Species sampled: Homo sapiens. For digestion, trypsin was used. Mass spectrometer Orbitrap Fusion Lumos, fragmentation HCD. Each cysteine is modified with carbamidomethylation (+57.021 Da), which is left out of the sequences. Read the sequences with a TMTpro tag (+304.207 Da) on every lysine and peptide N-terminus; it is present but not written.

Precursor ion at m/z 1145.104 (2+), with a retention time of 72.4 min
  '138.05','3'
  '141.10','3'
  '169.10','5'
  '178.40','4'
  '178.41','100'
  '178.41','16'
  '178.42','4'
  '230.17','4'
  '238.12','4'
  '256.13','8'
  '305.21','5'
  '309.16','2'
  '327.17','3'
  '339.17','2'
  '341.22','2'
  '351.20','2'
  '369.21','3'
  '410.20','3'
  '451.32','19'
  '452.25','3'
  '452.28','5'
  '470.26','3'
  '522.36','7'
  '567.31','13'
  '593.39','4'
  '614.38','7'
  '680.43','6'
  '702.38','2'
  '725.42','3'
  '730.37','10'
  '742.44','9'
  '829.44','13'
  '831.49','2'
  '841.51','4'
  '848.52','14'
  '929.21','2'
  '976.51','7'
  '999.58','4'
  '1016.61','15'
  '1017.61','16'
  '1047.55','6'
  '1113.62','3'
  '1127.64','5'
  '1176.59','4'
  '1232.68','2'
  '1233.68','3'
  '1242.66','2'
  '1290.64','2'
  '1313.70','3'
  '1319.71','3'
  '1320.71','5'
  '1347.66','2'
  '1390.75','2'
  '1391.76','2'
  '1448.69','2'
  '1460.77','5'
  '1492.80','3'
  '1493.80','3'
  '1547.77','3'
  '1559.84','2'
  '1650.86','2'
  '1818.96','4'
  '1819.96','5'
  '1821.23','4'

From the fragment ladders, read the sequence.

The precursor at m/z 1145.104, charge 2+, has a neutral mass of 2288.193 Da.

y series, reading in from the C-terminus, initial value water plus a proton (19.018):
y1 451.32: +432.30 = K(+304.21)
y2 614.38: +163.06 = Y
y3 742.44: +128.06 = Q
y4 841.51: +99.07 = V
y6 999.58: +158.07 = a gap that could be A + S, or G + T
y7 1113.62: +114.04 = N
y8 1242.66: +129.04 = E
y9 1313.70: +71.04 = A
y10 1460.77: +147.07 = F
y11 1559.84: +99.07 = V
Final y -> MH+: 729.36 = a stretch of undetermined residues

Starting from a proton (1.007), the b series reads from the N-terminus:
b1 452.28: +451.27 = F with the terminal +304.21
b2 567.31: +115.03 = D
b3 730.37: +163.06 = Y
b4 829.44: +99.07 = V
b5 976.51: +147.07 = F
b6 1047.55: +71.04 = A
b7 1176.59: +129.04 = E
b8 1290.64: +114.05 = N
b9 1347.66: +57.02 = G
b10 1448.69: +101.03 = T
b11 1547.77: +99.08 = V
From the end of the b ladder to the whole peptide (MH+, less water): 723.42 = a stretch of undetermined residues

matched_peptide = FDYVFAENGTVQYK; calculated_mass = 2288.197 Da.

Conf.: 99%
Interpreted peaks:
| m/z | ion |
|---|---|
| 451.32 | y1 +K |
| 614.38 | y2 +Y |
| 742.44 | y3 +Q |
| 841.51 | y4 +V |
| 999.58 | y6 +GT |
| 1113.62 | y7 +N |
| 1242.66 | y8 +E |
| 1313.70 | y9 +A |
| 1460.77 | y10 +F |
| 1559.84 | y11 +V |
| 452.28 | b1 +F |
| 567.31 | b2 +D |
| 730.37 | b3 +Y |
| 829.44 | b4 +V |
| 976.51 | b5 +F |
| 1047.55 | b6 +A |
| 1176.59 | b7 +E |
| 1290.64 | b8 +N |
| 1347.66 | b9 +G |
| 1448.69 | b10 +T |
| 1547.77 | b11 +V |
| 725.42 | y3-NH3 |
| 702.38 | a3 |
| 410.20 | internal YVF |
| 305.21 | cleaved tag |